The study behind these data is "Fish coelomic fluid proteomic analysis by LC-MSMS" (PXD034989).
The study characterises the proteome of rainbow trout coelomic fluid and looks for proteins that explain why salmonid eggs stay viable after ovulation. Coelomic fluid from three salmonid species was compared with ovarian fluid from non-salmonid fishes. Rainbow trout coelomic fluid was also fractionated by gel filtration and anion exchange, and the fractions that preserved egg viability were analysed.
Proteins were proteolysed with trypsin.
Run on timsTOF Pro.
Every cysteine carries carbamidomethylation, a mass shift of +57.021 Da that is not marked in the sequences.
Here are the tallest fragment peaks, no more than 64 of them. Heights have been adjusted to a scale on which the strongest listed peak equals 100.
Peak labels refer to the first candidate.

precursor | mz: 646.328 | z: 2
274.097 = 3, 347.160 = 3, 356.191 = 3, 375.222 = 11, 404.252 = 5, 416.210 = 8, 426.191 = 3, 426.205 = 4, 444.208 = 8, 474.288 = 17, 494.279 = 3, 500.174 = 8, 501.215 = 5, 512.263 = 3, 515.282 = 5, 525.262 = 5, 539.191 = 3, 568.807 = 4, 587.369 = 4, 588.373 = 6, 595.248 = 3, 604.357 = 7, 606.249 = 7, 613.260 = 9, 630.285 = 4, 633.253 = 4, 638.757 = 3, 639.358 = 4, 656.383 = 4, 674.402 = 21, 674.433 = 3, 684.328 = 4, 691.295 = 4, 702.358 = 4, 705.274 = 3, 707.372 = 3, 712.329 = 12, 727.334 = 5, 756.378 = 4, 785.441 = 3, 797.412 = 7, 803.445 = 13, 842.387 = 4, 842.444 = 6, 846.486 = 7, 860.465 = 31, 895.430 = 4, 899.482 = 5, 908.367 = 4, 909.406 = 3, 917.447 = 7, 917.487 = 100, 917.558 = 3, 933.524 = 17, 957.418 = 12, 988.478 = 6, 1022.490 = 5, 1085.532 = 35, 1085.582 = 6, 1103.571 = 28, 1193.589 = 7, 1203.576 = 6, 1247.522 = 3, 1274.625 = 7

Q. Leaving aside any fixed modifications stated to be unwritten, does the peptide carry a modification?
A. No modifications to list.

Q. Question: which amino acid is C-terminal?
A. Lysine (K)

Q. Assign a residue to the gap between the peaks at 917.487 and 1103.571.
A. A residue mass of 186.079, that of tryptophan (W), matches the observed gap of 186.084.

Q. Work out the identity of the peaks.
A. y3 = 375.22, y4 = 474.29, y5 = 587.37, y6 = 674.40, y7 = 803.45, y8 = 860.47, y9 = 917.49, y10 = 1103.57, b7 = 705.27, y6-18 = 656.38, y7-18 = 785.44, y8-18 = 842.44, y9-18 = 899.48

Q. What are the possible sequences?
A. STWGGESLVLDK (near certain, 99%)

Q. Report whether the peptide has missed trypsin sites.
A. No missed sites.